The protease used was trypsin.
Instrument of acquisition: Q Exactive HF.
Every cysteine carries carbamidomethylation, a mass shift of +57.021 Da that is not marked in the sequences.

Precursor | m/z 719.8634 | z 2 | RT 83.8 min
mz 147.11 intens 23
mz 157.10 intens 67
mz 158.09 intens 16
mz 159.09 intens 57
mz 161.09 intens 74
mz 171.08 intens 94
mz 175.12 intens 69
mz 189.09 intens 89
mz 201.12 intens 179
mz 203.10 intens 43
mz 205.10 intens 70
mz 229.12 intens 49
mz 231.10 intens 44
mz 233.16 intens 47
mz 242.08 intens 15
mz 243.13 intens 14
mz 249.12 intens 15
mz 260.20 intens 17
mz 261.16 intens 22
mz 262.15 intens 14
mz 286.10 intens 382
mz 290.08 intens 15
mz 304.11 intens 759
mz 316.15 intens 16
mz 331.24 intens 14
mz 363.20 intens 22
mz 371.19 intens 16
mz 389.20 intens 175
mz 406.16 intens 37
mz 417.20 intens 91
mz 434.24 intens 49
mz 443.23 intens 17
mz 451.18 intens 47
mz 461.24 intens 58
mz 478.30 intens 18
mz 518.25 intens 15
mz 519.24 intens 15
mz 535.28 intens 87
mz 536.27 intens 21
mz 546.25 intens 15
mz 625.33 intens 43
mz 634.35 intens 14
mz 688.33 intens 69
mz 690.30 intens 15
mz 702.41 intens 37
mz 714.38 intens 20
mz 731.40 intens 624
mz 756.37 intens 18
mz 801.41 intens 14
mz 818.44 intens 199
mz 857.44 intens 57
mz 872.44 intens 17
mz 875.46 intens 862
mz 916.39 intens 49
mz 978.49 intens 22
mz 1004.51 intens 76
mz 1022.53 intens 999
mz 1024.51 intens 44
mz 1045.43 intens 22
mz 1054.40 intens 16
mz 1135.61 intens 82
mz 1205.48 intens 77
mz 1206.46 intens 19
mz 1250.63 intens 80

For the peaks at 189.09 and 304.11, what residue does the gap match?
The difference is 115.02, which corresponds to aspartate (D), residue mass 115.03.

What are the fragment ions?
175.12 → y1
262.15 → y2
363.20 → y3
434.24 → y4
535.28 → y5
634.35 → y6
731.40 → y7
818.44 → y8
875.46 → y9
1022.53 → y10
1135.61 → y11
1250.63 → y12
189.09 → b2
304.11 → b3
417.20 → b4
158.09 → y1-17
518.25 → y5-17
714.38 → y7-17
801.41 → y8-17
1004.51 → y10-18
171.08 → b2-18
286.10 → b3-18
546.25 → b5-18
690.30 → b7-18
161.09 → a2
389.20 → a4
201.12 → int(VT)
205.10 → int(FG)
229.12 → int(DI)
233.16 → int(IF-28)
261.16 → int(IF)
316.15 → int(SDI)

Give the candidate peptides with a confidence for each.
TSDIFGSPVTATSR [0.99]

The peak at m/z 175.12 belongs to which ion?
m/z 175.12 represents y1, namely the last residue (R), charge 1+.

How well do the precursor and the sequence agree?
Expected m/z 719.8623; deviation +1.6 ppm.

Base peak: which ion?
m/z 1022.53 represents y10, namely the last 10 residues (FGSPVTATSR), charge 1+.

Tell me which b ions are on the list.
b2, b3 and b4.